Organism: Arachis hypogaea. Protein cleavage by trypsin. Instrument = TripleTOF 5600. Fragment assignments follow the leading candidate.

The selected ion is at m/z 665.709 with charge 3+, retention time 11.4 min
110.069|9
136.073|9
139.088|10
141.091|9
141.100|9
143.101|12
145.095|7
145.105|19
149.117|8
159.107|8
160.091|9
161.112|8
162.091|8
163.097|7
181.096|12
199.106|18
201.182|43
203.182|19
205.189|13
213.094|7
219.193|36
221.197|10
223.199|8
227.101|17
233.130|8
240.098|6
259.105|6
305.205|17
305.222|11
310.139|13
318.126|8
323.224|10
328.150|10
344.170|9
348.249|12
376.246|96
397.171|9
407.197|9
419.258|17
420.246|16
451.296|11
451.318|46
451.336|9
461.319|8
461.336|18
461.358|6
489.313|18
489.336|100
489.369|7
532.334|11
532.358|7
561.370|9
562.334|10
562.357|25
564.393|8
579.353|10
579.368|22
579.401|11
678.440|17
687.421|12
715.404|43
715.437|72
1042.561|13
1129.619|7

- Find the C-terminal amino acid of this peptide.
  Lysine, written K.

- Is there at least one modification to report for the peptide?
  Yes, the peptide is modified: an iTRAQ 8-plex tag on the N-terminus and an iTRAQ 8-plex tag on K13.

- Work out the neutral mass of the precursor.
  Applying (m/z − 1.00728) × 3 yields 1994.105 Da.

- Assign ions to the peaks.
  y1: 451.32
y2: 579.37
y3: 678.44
b1: 376.25
b2: 489.34
b4: 715.44
b7: 1042.56
b8: 1129.62
y2-17: 562.36
a1: 348.25
a2: 461.34
int(EPT-18): 310.14
int(TES): 318.13
int(EPT): 328.15

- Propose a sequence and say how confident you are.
  [+304.2054]-ALPEPTESSTVQK[+304.2054], firm, 99%

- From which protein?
  Rhodanese domain-containing protein (Ahy_A08g041076, A0A445C1K3), residues 367 to 379 (not unique: other genes encoding it, 1).

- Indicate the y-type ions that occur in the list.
  y1, y2 and y3.

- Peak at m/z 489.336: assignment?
  m/z 489.336 is labelled b2, which refers to the first 2 residues (AL), charge 1+.